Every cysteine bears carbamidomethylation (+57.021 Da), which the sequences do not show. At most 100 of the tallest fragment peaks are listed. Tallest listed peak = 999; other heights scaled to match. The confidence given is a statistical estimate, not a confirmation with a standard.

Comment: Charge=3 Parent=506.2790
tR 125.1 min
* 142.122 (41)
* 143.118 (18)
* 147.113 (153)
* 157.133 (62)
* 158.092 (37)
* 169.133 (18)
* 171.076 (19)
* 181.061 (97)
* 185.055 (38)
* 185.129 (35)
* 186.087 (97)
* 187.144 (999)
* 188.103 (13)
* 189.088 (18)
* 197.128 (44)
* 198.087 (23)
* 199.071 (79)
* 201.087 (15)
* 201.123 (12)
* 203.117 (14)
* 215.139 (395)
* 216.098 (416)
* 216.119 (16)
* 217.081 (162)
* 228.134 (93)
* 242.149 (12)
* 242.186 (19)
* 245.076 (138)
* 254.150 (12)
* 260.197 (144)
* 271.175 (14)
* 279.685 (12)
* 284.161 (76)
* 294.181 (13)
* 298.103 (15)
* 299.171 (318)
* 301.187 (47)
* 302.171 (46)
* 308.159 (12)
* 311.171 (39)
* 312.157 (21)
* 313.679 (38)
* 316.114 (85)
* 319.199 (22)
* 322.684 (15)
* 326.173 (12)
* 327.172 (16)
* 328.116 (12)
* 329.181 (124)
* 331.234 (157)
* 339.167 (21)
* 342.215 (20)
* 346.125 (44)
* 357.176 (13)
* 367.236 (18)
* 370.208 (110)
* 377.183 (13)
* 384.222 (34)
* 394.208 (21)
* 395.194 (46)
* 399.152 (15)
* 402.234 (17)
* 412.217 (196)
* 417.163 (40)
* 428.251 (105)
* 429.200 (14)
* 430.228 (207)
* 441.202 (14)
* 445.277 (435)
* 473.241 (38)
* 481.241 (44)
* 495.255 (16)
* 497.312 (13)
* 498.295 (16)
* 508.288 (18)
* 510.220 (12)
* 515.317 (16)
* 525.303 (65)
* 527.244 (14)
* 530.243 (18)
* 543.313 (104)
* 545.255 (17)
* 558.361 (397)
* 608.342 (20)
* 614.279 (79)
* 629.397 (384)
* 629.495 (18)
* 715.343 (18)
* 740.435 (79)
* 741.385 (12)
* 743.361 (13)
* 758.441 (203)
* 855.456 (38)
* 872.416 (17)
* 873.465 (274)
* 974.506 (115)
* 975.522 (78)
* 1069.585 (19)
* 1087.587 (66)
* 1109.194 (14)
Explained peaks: 147.113 (y1); 260.197 (y2); 331.234 (y3); 445.277 (y4); 558.361 (y5); 279.685 (y5²⁺); 629.397 (y6); 758.441 (y7); 873.465 (y8); 974.506 (y9); 1087.587 (y10); 215.139 (b2); 302.171 (b3); 430.228 (b4); 543.313 (b5); 242.186 (y2-H2O); 428.251 (y4-NH3); 740.435 (y7-H2O); 855.456 (y8-H2O); 1069.585 (y10-H2O); 197.128 (b2-H2O); 284.161 (b3-H2O); 412.217 (b4-H2O); 525.303 (b5-H2O); 741.385 (b7-H2O); 187.144 (a2); 402.234 (a4); 515.317 (a5); 157.133 (int(AI-CO)); 158.092 (int(NA-CO)); 185.129 (int(AI)); 186.087 (int(NA)); 188.103 (int(SQ-CO)); 189.088 (int(TD-CO)); 198.087 (int(SQ-H2O)); 199.071 (int(TD-H2O)); 201.087 (int(EA)); 201.123 (int(IS)); 216.098 (int(SQ)); 217.081 (int(TD)); 228.134 (int(IN)); 242.149 (int(QL)); 245.076 (int(DE)); 298.103 (int(DEA-H2O)); 299.171 (int(AIN)); 311.171 (int(ISQ-H2O)); 316.114 (int(DEA)); 328.116 (int(TDE-H2O)); 329.181 (int(ISQ)); 346.125 (int(TDE)); 370.208 (int(AINA)); 417.163 (int(TDEA)); 429.200 (int(DEAI))
Proposed sequence: TISQLTDEAINALK [98%]
PTMs: none
Theoretical neutral mass: 1515.8144 Da
Precursor mass error: +0.5 ppm
Bond coverage: 12 of 13
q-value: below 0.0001
Stretches of unproven order: T1-I2

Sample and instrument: Sample conditions: organism: Bdellovibrio bacteriovorus; material: cells; extract: whole cell extract; method: Q Exactive, HCD, 120 min gradient. Digestion was done with trypsin. Peptides were fragmented with HCD.